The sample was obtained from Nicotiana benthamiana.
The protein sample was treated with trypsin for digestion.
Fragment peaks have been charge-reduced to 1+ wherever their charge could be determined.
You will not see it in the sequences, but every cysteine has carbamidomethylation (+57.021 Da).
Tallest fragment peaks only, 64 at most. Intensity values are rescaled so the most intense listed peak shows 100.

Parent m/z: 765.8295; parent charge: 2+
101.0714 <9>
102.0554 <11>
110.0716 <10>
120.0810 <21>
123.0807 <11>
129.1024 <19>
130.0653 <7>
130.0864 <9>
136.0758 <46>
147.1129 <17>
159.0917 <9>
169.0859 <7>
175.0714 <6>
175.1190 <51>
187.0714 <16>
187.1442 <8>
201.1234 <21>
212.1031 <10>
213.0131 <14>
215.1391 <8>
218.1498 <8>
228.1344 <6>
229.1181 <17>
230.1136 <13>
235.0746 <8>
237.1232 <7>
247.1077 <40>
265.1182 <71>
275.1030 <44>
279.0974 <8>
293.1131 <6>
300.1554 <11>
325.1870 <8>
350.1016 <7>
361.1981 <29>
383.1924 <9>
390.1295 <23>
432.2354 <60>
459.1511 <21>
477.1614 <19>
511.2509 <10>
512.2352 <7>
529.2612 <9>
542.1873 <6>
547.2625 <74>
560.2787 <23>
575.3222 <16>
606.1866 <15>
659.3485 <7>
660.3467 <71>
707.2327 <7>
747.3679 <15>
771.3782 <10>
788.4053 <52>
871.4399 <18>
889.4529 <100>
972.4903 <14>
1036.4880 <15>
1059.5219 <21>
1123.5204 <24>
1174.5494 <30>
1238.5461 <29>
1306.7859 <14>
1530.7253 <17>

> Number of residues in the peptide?
It contains 12 residues.

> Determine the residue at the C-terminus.
Arginine (R)

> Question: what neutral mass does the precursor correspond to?
Take the m/z, subtract 1.00728, multiply what remains by 2, and you get 1529.644 Da.

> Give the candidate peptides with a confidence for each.
EYDSM[Oxidation]TQLDAWR
P(correct): 0.99

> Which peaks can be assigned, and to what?
- 889.45: y7
- 547.26: y4
- 660.35: y5
- 265.12: a2
- 432.24: y3
- 788.41: y6
- 175.12: y1
- 136.08: imm. Y
- 275.10: b2-H2O
- 1174.55: y10-CH4SO
- 361.20: y2
- 1238.55: y10
- 1123.52: y9
- 390.13: b3-H2O
- 201.12: internal LD-CO
- 1059.52: y9-CH4SO
- 477.16: b4-H2O
- 871.44: y7-H2O
- 229.12: internal LD
- 187.07: internal DA
- 1036.49: y8
- 972.49: y8-CH4SO
- 230.11: internal TQ
- 300.16: internal LDA
- 102.06: a1
- 771.38: y6-NH3
- 212.10: internal TQ-H2O
- 101.07: imm. Q
- 159.09: imm. W
- 279.10: internal YD
- 235.07: internal SM[Oxidation]
- 350.10: internal DSM[Oxidation]
- 293.11: b2

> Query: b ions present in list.
b2.

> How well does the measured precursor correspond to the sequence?
The error is -0.8 ppm, given a calculated m/z of 765.8301.